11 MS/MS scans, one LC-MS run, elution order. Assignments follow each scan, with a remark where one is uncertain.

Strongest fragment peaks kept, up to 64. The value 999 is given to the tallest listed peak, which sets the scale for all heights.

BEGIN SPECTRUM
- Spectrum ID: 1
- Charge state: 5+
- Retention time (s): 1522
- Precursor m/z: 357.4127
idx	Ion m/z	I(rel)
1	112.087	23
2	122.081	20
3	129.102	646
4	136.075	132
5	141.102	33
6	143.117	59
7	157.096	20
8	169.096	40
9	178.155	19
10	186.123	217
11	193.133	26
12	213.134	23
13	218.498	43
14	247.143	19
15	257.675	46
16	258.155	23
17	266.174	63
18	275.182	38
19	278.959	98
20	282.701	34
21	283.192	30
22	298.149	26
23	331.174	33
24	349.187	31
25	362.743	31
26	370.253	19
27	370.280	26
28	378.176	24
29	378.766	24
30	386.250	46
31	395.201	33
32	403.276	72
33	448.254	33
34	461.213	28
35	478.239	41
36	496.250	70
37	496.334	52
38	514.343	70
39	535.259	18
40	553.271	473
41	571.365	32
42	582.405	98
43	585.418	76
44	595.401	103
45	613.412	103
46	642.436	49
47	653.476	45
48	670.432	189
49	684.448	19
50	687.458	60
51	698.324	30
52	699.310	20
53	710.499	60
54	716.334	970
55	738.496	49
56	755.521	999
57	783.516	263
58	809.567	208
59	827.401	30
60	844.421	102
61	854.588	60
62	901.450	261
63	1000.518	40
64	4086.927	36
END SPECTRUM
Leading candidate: RTKKVGIVGKYGTRYG
Match probability: 99%
Runners-up: none in contention
Mods: none; Formula: C80H135N25O21; Mass error: +0.4 ppm; Stretches of unproven order: R1-T2, R14-G16
Peak identities: 755.521 = a7, 716.334 = y6, 129.102 = int. VG-CO, 553.271 = y5, 783.516 = b7, 901.450 = y8, 186.123 = int. GK, 670.432 = b6, 136.075 = immonium Y, 595.401 = b5-H2O, 613.412 = b5, 844.421 = y7, 585.418 = a5, 496.250 = y4, 514.343 = b4, 496.334 = b4-H2O, 642.436 = a6, 386.250 = b3, 257.675 = b4^2, 478.239 = y4-H2O, 1000.518 = y9, 448.254 = int. VGKY, 395.201 = y3, 349.187 = int. GKY, 698.324 = y6-H2O, 827.401 = y7-NH3, 378.176 = y3-NH3, 258.155 = b2, 112.087 = immonium R-NH3, 157.096 = int. VG, 699.310 = y6-NH3, 535.259 = y5-H2O

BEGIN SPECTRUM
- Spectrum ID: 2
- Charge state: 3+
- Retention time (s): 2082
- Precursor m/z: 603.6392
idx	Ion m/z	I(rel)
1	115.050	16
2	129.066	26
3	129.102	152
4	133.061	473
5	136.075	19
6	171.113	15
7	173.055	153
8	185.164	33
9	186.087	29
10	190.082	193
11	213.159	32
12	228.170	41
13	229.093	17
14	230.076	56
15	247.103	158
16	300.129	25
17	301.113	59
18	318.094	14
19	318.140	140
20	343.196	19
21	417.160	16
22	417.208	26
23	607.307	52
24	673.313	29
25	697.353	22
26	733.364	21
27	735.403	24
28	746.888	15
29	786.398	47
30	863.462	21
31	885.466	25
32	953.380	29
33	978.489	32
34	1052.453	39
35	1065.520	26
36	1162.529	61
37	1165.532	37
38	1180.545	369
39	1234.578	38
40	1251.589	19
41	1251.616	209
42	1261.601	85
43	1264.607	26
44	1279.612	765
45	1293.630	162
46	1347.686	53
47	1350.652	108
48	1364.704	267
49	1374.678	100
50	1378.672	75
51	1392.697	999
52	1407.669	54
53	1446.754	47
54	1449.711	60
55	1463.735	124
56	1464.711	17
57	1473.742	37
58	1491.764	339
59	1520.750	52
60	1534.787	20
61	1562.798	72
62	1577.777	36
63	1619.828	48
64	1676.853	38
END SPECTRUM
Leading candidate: VKDTYKQDSDVLVAGGN
Match probability: 98%
Runners-up: none in contention
Mods: none; Formula: C77H125N21O29; Mass error: +0.3 ppm; Stretches of unproven order: V1-K2, T4-Y5
Peak identities: 1392.697 = b12, 1279.612 = b11, 133.061 = y1, 1180.545 = b10, 1491.764 = b13, 1364.704 = a12, 1251.616 = a11, 190.082 = y2, 247.103 = y3, 173.055 = y2-NH3, 318.140 = y4, 1374.678 = b12-H2O, 1261.601 = b11-H2O, 1562.798 = b14, 1162.529 = b10-H2O, 301.113 = y4-NH3, 230.076 = y3-NH3, 607.307 = b5, 1619.828 = b15, 228.170 = b2, 1676.853 = b16, 1473.742 = b13-H2O, 185.164 = int. VL-CO, 213.159 = int. VL, 978.489 = b8, 186.087 = int. AGG, 129.066 = int. AG, 417.208 = y5, 1065.520 = b9, 300.129 = y4-H2O, 735.403 = b6, 863.462 = b7, 136.075 = immonium Y, 343.196 = b3, 229.093 = y3-H2O, 115.050 = y1-H2O, 417.160 = int. DSDV, 171.113 = int. VA, 318.094 = int. DSD

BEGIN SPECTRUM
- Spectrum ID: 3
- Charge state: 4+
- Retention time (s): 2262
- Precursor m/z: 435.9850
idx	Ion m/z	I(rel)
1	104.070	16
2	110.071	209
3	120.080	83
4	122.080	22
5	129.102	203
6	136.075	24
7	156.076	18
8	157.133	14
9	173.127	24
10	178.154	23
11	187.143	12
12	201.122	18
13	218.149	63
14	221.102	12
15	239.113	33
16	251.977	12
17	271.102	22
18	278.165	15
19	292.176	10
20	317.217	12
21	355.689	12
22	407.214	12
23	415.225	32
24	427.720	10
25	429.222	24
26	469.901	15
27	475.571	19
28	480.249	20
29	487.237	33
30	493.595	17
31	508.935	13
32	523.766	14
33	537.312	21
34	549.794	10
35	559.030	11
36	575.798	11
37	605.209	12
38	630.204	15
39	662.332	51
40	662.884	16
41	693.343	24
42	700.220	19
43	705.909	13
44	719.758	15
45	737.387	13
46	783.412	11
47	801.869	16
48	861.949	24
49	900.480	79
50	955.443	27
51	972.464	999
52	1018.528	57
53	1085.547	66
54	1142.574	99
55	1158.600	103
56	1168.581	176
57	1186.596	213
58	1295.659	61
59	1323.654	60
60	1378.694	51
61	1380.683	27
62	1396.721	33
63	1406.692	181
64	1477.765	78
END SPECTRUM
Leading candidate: FRRYSFDITHTVKA
Match probability: 99%
Runners-up: none in contention
Mods: none; Formula: C80H121N23O21; Mass error: +0.1 ppm; Stretches of unproven order: F1-S5, K13-A14
Peak identities: 972.464 = b7, 1186.596 = b9, 110.071 = immonium H, 1406.692 = b11-H2O, 1168.581 = b9-H2O, 1158.600 = a9, 120.080 = immonium F, 1085.547 = b8, 218.149 = y2, 1295.659 = a10, 1323.654 = b10, 662.332 = b10^2, 239.113 = int. TH, 955.443 = b7-NH3, 429.222 = b6^2, 693.343 = b5-NH3, 136.075 = immonium Y, 537.312 = y5-H2O, 475.571 = b11^3, 201.122 = y2-NH3, 278.165 = y5^2, 355.689 = b5^2, 317.217 = y3, 221.102 = int. TH-H2O

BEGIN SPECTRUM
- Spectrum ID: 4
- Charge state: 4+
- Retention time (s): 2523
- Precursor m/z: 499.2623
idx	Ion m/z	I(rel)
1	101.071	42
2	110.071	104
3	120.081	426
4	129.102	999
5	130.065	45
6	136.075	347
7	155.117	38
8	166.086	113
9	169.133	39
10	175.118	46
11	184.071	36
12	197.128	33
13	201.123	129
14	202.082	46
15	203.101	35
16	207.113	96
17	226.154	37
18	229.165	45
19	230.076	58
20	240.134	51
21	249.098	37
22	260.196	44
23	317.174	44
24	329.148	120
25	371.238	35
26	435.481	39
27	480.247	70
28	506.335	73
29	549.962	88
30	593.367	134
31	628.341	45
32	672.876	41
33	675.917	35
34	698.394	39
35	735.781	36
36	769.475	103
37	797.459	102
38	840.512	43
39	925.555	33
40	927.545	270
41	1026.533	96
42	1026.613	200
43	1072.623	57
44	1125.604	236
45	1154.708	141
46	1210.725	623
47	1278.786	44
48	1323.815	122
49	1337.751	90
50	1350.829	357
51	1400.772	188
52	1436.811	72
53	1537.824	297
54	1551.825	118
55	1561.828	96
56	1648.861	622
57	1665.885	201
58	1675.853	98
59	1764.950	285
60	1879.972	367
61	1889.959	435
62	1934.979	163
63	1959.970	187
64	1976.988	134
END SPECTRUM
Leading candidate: NDVQHFKVLRDGAGKYF
Match probability: 99%
Runners-up: none in contention
Mods: none; Formula: C91H136N26O25; Mass error: +1.6 ppm; Stretches of unproven order: F6-K7, L9-K15
Peak identities: 1648.861 = b15-NH3, 120.081 = immonium F, 1879.972 = y16, 136.075 = immonium Y, 1537.824 = y13, 1764.950 = y15, 1125.604 = y10, 1665.885 = b15, 1400.772 = y12, 329.148 = b3, 166.086 = y1, 110.071 = immonium H, 1026.533 = y9, 230.076 = b2, 202.082 = a2, 101.071 = immonium Q

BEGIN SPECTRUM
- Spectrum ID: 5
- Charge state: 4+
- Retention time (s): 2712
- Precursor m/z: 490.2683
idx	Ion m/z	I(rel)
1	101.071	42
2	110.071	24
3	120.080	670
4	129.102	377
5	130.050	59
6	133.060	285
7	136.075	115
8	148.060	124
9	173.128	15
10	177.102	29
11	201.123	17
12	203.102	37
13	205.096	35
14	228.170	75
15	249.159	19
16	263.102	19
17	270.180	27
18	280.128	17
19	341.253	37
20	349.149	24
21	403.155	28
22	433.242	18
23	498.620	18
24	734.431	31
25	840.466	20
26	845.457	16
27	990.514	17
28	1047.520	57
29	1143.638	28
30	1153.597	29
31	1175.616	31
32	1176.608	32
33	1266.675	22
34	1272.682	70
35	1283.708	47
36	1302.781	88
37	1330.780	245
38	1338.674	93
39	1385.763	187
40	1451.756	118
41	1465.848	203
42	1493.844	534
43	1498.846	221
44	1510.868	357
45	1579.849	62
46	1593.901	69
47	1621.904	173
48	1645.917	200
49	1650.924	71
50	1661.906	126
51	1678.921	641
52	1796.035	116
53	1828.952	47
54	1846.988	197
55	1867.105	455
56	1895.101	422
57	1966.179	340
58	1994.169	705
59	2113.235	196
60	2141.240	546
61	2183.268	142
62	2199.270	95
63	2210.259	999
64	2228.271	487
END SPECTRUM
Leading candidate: VKIYKSDGIRGLYQGFN
Match probability: 90%
Runners-up: none in contention
Mods: none; Formula: C90H140N24O25; Mass error: +1.0 ppm; Stretches of unproven order: V1-K2, Y4-L12
Peak identities: 120.080 = immonium F, 1678.921 = b15, 1493.844 = b13, 133.060 = y1, 1330.780 = b12, 1465.848 = a13, 1621.904 = b14, 1661.906 = b15-NH3, 136.075 = immonium Y, 1302.781 = a12, 228.170 = b2, 1650.924 = a15, 1593.901 = a14, 101.071 = immonium Q, 341.253 = b3, 1143.638 = b10-NH3, 349.149 = int. YQG, 263.102 = y2-NH3, 498.620 = b13^3, 280.128 = y2

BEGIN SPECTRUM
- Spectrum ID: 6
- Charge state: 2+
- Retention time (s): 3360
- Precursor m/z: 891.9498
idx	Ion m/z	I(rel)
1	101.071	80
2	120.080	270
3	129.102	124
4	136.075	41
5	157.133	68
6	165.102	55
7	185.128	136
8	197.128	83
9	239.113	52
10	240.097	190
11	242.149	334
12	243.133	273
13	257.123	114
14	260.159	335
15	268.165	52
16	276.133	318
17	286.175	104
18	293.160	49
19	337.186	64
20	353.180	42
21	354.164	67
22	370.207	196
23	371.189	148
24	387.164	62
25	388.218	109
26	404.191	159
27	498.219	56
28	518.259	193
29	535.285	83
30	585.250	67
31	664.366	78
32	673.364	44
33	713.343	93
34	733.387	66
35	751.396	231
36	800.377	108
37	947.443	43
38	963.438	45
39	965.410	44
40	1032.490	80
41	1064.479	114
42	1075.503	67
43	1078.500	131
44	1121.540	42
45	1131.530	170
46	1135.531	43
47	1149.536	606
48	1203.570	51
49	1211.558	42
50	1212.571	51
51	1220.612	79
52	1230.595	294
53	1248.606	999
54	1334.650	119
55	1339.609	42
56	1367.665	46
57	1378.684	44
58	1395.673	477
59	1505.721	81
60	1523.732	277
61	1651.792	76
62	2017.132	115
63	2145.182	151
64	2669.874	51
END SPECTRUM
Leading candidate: IATYSKSPDDAVFQQI
Match probability: 99%
Runners-up: none in contention
Mods: none; Formula: C80H123N19O27; Mass error: +0.8 ppm; Stretches of unproven order: I1-A2, S5-K6, P8-D10
Peak identities: 1248.606 = b12, 1149.536 = b11, 1395.673 = b13, 260.159 = y2, 242.149 = y2-H2O, 276.133 = int. FQ, 1230.595 = b12-H2O, 1523.732 = b14, 243.133 = y2-NH3, 120.080 = immonium F, 751.396 = b7, 370.207 = y3-H2O, 518.259 = b5-H2O, 1131.530 = b11-H2O, 404.191 = int. FQQ, 371.189 = y3-NH3, 185.128 = b2, 1078.500 = b10, 1334.650 = y12, 257.123 = int. QQ, 388.218 = y3, 286.175 = b3, 535.285 = y4, 1505.721 = b14-H2O, 101.071 = immonium Q, 1032.490 = y9, 1220.612 = a12, 664.366 = b6, 1651.792 = b15, 157.133 = a2, 733.387 = b7-H2O, 498.219 = int. PDDAV, 268.165 = b3-H2O, 1121.540 = a11, 136.075 = immonium Y

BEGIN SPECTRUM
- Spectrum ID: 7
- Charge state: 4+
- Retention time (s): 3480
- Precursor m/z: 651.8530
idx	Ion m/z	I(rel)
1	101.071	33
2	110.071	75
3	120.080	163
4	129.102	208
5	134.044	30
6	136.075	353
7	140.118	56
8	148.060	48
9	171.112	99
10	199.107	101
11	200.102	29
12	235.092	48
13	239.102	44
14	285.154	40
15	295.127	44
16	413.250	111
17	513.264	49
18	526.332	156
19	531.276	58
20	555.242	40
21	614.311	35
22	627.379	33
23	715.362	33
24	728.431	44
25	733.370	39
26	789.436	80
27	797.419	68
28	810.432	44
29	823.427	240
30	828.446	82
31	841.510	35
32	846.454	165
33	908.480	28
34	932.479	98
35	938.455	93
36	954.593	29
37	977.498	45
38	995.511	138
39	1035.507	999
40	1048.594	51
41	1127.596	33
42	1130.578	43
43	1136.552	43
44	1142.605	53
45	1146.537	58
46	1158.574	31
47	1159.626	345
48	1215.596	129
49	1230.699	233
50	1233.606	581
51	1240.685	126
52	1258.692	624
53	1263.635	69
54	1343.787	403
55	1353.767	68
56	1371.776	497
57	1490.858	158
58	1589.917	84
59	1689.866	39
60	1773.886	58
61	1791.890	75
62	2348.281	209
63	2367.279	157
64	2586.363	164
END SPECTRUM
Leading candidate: DSKSITTIKGQVIPTPDIRIDSYG
Match probability: 90%
Runners-up: none in contention
Mods: none; Formula: C114H190N30O39; Mass error: +0.9 ppm; Stretches of unproven order: D1-I5, K9-Q11, I18-S22, Y23-G24
Peak identities: 1035.507 = y9, 1258.692 = b12, 1233.606 = y11, 1371.776 = b13, 1343.787 = a13, 136.075 = immonium Y, 1159.626 = b11, 823.427 = y7, 1230.699 = a12, 2348.281 = b22-H2O, 846.454 = b8, 1215.596 = y11-H2O, 1240.685 = b12-H2O, 413.250 = int. KGQV, 199.107 = int. PT, 171.112 = int. PT-CO, 938.455 = y8, 828.446 = b8-H2O, 789.436 = b22^3, 1353.767 = b13-H2O, 531.276 = b5, 1142.605 = b11-NH3, 513.264 = b5-H2O, 239.102 = y2, 1136.552 = y10, 285.154 = int. GQV, 733.370 = b7, 614.311 = b6-H2O, 715.362 = b7-H2O, 101.071 = immonium Q

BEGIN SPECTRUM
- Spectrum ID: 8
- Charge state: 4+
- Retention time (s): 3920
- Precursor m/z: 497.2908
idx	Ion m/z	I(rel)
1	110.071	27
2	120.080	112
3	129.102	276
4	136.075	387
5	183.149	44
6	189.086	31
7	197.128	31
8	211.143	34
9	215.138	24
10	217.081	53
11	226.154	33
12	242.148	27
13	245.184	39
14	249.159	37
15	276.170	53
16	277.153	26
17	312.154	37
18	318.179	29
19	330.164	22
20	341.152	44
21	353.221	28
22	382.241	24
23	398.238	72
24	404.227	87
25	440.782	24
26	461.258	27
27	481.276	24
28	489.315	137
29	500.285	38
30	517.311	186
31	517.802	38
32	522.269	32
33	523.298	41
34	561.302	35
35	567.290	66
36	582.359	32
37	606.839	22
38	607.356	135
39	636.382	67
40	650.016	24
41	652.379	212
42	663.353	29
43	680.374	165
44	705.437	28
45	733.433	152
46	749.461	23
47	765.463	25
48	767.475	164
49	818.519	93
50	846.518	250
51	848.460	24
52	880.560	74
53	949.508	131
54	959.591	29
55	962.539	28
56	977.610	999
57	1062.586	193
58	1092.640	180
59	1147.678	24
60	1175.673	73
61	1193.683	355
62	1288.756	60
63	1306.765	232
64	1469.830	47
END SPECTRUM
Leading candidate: FKQIYLTDPLGKLSHIL
Match probability: 99%
Runners-up: none in contention
Mods: none; Formula: C95H152N22O24; Mass error: -0.4 ppm; Stretches of unproven order: F1-K2, G11-K12, L13-S14
Peak identities: 977.610 = y9, 136.075 = immonium Y, 1193.683 = y11, 1306.765 = y12, 652.379 = a5, 517.311 = b4, 1092.640 = y10, 680.374 = b5, 767.475 = y7, 489.315 = a4, 120.080 = immonium F, 404.227 = b3, 880.560 = y8, 1175.673 = y11-H2O, 1288.756 = y12-H2O, 217.081 = int. TD, 276.170 = b2, 1469.830 = y13, 183.149 = int. PL-CO, 245.184 = y2, 500.285 = b4-NH3, 249.159 = int. IY-CO, 312.154 = int. LTD-H2O, 211.143 = int. PL, 582.359 = y5, 189.086 = int. TD-CO, 197.128 = int. LT-H2O, 663.353 = b5-NH3, 959.591 = y9-H2O, 110.071 = immonium H, 242.148 = int. QI, 277.153 = int. IY, 382.241 = y3, 215.138 = int. LT, 440.782 = y8^2, 749.461 = y7-H2O, 330.164 = int. LTD

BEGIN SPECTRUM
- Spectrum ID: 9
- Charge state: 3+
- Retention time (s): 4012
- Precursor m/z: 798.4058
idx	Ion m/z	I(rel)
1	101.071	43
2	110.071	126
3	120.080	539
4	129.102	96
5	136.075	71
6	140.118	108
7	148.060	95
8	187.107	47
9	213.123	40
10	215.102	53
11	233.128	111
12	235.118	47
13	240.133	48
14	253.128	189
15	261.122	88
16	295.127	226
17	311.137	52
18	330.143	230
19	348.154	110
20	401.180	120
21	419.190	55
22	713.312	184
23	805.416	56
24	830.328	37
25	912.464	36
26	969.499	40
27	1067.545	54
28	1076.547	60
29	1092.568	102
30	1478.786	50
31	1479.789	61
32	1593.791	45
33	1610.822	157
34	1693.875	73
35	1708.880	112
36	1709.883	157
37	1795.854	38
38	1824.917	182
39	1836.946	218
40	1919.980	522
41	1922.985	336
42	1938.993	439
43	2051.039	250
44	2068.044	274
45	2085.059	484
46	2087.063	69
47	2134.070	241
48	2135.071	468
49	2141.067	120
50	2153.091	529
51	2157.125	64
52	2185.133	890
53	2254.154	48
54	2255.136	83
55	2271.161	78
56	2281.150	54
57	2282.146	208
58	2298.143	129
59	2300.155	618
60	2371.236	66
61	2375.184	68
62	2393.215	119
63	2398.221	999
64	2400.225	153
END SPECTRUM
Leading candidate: EKVQIVSIKDYFLEFEGDPH
Match probability: 60%
Runners-up: none in contention
Peak identities: 120.080 = immonium F, 253.128 = y2, 110.071 = immonium H, 2141.067 = b18, 2393.215 = prec, 136.075 = immonium Y, 240.133 = b2-H2O, 235.118 = y2-H2O, 101.071 = immonium Q, 1795.854 = y15, 830.328 = y7

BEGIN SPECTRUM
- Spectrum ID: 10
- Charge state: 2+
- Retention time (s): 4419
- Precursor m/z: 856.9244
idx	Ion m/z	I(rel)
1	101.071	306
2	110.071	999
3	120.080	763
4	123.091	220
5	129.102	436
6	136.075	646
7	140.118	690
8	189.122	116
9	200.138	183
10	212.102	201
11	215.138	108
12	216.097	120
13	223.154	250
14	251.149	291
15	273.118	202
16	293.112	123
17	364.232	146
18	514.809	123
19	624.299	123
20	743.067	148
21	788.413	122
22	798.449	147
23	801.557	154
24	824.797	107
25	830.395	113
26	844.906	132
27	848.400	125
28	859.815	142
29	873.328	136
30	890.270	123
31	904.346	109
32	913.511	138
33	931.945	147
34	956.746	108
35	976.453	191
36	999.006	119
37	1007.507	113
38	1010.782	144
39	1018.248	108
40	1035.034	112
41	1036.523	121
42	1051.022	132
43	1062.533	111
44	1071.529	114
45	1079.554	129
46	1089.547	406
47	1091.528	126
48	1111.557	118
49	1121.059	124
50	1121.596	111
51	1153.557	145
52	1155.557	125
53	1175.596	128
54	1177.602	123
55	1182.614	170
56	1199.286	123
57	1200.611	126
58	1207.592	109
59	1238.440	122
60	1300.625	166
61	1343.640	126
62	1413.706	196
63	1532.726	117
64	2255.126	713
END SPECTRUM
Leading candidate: LTEEEFVQLYGSQVA
Match probability: 90%
Runners-up: none in contention
Mods: none; Formula: C77H117N17O27; Mass error: +2.2 ppm; Stretches of unproven order: L1-T2, F6-V7, Y10-Q13, V14-A15
Peak identities: 120.080 = immonium F, 136.075 = immonium Y, 1089.547 = b9, 101.071 = immonium Q, 273.118 = int. GSQ, 976.453 = b8, 848.400 = b7, 624.299 = y6, 1111.557 = y10, 189.122 = y2, 1071.529 = b9-H2O, 830.395 = b7-H2O, 215.138 = b2

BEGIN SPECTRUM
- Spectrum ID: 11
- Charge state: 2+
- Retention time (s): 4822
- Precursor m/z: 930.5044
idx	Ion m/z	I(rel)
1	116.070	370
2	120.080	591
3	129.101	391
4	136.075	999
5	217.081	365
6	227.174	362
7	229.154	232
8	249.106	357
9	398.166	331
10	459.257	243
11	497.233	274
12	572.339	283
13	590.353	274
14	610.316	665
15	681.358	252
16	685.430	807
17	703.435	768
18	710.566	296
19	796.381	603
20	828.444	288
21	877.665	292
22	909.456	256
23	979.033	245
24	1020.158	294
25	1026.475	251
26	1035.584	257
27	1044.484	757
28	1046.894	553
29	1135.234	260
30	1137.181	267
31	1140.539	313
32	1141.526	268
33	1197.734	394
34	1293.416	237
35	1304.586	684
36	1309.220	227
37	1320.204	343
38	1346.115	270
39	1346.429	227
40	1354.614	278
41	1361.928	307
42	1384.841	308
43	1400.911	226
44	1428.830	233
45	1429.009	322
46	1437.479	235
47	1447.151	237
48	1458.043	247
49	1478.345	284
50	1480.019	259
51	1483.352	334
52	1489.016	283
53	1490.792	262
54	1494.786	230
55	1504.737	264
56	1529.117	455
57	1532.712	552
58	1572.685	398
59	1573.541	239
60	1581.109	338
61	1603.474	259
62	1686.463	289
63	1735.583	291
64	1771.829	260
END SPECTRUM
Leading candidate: LLVYTILPNGEVIADTE
Match probability: 90%
Runners-up: none in contention
Mods: none; Formula: C85H138N18O28; Mass error: +0.8 ppm; Stretches of unproven order: V3-T5, P8-D15, T16-E17
Peak identities: 136.075 = immonium Y, 685.430 = b6-H2O, 703.435 = b6, 1044.484 = y10, 610.316 = int. PNGEVI, 227.174 = b2, 249.106 = y2, 398.166 = int. PNGE, 1140.539 = y11-NH3, 572.339 = b5-H2O, 497.233 = int. PNGEV, 590.353 = b5, 1026.475 = y10-H2O

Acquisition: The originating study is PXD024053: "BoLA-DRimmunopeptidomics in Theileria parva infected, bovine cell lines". Organism(s): Bos taurus. Immunopeptidomics of Theileria parva-infected bovine lymphocyte cell lines with defined BoLA genotypes, to identify parasite peptides presented by BoLA-I and BoLA-DR as candidate T-cell antigens. These runs hold BoLA-DR (ILA-21) eluted peptides from individual cell lines, split into pooled odd and even HPLC fractions. Prep note: protease digestion skipped.